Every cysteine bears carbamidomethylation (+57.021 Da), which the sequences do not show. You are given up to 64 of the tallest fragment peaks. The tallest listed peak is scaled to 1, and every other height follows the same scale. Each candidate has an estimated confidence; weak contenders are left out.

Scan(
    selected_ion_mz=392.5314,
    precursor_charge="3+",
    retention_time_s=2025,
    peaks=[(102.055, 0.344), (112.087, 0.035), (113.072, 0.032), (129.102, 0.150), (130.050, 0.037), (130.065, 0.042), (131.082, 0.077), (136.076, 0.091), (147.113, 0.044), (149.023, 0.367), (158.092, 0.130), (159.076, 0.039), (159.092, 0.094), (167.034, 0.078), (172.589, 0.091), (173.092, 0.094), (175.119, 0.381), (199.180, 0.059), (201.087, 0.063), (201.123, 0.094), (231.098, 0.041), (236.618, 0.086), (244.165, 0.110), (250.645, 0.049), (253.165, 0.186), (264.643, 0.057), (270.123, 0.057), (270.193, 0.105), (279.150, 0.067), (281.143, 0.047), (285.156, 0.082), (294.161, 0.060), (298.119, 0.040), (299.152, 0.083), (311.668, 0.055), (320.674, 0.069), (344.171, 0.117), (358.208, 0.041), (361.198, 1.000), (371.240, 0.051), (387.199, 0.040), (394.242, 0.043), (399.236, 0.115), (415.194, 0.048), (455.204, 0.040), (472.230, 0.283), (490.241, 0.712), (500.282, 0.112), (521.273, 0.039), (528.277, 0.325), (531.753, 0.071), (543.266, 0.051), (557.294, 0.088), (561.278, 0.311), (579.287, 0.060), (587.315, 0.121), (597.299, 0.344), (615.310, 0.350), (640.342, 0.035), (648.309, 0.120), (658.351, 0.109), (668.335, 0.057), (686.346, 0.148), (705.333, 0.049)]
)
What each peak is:
- y1, 175.12
- y2, 361.20
- y3, 490.24
- y4, 561.28
- y4 2+, 281.14
- y5, 648.31
- y8 2+, 531.75
- b2, 270.19
- b3, 399.24
- b4, 528.28
- b4 2+, 264.64
- b5, 615.31
- b6, 686.35
- y1-NH3, 158.09
- y2-NH3, 344.17
- y2-NH3 2+, 172.59
- y3-H2O, 472.23
- y3-H2O 2+, 236.62
- y4-H2O, 543.27
- b2-NH3, 253.17
- b5-H2O, 597.30
- b5-H2O 2+, 299.15
- b6-H2O, 668.34
- a3, 371.24
- a4, 500.28
- a5, 587.32
- a6, 658.35
- SA-CO internal, 131.08
- SA internal, 159.08
- AE-CO internal, 173.09
- AE internal, 201.09
- REE internal, 415.19
- immonium E, 102.06
- immonium R-NH3, 112.09
- immonium W, 159.09
Putative IDs: {"LREESAEWR": "near certain"}
Modified residues: none
Theoretical neutral mass: 1174.5731 Da
Precursor error: -0.6 ppm
Backbone bonds with an ion: 8 of 8
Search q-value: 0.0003
Species: Mus musculus
Neutral mass: 1174.572 Da
Residues whose order the peaks leave open: none

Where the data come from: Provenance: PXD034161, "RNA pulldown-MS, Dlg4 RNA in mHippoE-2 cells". The sample analysed here came from Mus musculus. Sample details: strain: mHippoE-2; material: hippocampal cell line lysate; extract: RNA pulldown, streptavidin-agarose, biotin elution. Cleavage enzyme: trypsin. Run on Q Exactive HF.